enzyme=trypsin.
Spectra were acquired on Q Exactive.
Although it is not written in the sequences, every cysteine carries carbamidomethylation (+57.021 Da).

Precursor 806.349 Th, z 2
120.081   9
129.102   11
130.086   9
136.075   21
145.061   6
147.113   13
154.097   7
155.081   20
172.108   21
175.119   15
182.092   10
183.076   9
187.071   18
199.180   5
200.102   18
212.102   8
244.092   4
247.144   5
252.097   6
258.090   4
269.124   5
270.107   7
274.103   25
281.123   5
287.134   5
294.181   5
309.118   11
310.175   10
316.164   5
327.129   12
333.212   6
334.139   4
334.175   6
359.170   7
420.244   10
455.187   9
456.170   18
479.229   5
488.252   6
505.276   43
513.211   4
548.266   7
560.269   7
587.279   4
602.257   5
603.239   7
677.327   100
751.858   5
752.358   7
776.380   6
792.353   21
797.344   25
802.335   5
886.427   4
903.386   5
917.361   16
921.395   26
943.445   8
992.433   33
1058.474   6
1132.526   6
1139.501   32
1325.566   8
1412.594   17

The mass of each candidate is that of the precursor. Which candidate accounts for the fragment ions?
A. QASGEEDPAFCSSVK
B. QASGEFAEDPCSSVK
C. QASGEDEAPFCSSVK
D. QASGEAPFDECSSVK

Select B (QASGEFAEDPCSSVK). Compare the matched b and y ions: 8 for A, 12 for B, 8 for C and 9 for D.

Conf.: 99%
Peak identities:
y1: 147.113
y3: 333.212
y4: 420.244
y6: 677.327
y7: 792.353
y8: 921.395
y9: 992.433
y10: 1139.501
y12: 1325.566
y13: 1412.594
b2: 200.102
b3: 287.134
y1-H2O: 129.102
y1-NH3: 130.086
y8-H2O: 903.386
b2-H2O: 182.092
b2-NH3: 183.076
b3-H2O: 269.124
b3-NH3: 270.107
b4-NH3: 327.129
b5-H2O: 455.187
b5-NH3: 456.170
b6-H2O: 602.257
b6-NH3: 603.239
b8-H2O: 802.335
b9-H2O: 917.361
a2: 172.108
prec-H2O++: 797.344
int SG: 145.061
int GE: 187.071
int PC: 258.090
int SGE: 274.103
int GEF: 334.139
imm(F): 120.081